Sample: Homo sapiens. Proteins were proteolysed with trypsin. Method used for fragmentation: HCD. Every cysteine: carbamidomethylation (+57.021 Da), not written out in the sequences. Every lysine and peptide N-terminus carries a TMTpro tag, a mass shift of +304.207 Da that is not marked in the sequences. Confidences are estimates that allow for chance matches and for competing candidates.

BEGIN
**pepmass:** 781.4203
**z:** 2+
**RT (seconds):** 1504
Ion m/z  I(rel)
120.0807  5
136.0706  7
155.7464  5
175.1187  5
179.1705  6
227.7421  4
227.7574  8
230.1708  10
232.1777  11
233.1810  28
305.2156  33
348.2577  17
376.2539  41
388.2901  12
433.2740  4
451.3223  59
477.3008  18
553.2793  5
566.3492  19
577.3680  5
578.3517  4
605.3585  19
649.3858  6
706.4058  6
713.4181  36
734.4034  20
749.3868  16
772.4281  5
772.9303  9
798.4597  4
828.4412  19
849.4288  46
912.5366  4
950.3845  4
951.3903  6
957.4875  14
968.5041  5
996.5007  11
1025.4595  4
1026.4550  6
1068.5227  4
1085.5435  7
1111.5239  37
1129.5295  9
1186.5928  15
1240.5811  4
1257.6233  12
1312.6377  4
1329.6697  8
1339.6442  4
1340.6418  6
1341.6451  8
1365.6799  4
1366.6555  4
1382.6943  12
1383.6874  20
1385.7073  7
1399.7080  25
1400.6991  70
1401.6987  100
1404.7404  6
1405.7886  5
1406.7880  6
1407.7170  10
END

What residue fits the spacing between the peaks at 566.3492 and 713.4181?
Gap: 147.0689 | Match: phenylalanine (F) | Residue mass: 147.0684

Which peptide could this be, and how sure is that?
ATQEDFDK
Conf.: confident, 99%
Alternatives: none in contention

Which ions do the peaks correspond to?
imm(F) at 120.0807; whole tag at 305.2156; a1 at 348.2577; b1 at 376.2539; y1 at 451.3223; b2 at 477.3008; y2 at 566.3492; a3 at 577.3680; b3 at 605.3585; a4 at 706.4058; y3 at 713.4181; b4 at 734.4034; y4 at 828.4412; b5 at 849.4288; y5 at 957.4875; a6 at 968.5041; b6 at 996.5007; y6-NH3 at 1068.5227; y6 at 1085.5435; b7 at 1111.5239; y7 at 1186.5928

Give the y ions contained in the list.
y1, y2, y3, y4, y5, y6 and y7.